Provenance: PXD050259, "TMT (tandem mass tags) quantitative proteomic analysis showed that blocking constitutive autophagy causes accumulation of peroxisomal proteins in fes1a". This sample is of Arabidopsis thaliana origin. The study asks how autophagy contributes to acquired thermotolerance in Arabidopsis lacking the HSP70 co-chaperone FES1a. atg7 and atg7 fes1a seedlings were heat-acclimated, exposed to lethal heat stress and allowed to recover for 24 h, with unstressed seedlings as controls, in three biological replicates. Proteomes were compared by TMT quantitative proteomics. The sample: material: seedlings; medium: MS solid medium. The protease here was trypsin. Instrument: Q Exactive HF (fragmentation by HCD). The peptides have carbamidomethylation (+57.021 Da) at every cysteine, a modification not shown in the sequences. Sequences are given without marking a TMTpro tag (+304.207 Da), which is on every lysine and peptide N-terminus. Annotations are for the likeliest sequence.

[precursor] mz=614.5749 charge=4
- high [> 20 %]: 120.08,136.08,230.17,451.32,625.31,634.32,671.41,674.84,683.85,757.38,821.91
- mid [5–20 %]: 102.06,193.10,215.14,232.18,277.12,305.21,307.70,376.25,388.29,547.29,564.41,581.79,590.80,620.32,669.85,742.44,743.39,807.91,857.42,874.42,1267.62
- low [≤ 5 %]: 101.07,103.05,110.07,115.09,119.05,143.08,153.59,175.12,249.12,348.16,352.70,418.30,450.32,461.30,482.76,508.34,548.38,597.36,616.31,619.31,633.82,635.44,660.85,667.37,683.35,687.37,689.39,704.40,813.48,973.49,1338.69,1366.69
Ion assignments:
- Imm-E, 102.06
- int(AA-CO), 115.09
- Imm-F, 120.08
- Imm-Y, 136.08
- int(AA), 143.08
- int(FE-CO), 249.12
- int(FE), 277.12
- intact tag, 305.21
- y2 2+, 307.70
- int(FEA), 348.16
- b4 2+, 352.70
- y1, 451.32
- b6 2+, 482.76
- b7 2+, 547.29
- b8-H2O 2+, 581.79
- b8 2+, 590.80
- y2-NH3, 597.36
- b9-H2O 2+, 625.31
- b9 2+, 634.32
- y3, 671.41
- b10-H2O 2+, 674.84
- b10 2+, 683.85
- b4-NH3, 687.37
- b4, 704.40
- y4, 742.44
- b11 2+, 757.38
- y5, 813.48
- b12 2+, 821.91
- b13 2+, 857.42
- b9, 1267.62
- a10, 1338.69
- b10, 1366.69
Candidates, best first: {"GRGEPYESSVFEAAGYK": "firm"}
Formula: C98[13C]14H169N23[15N]4O34
Monoisotopic mass: 2454.2676 Da
Cleavages seen: 12 of 16
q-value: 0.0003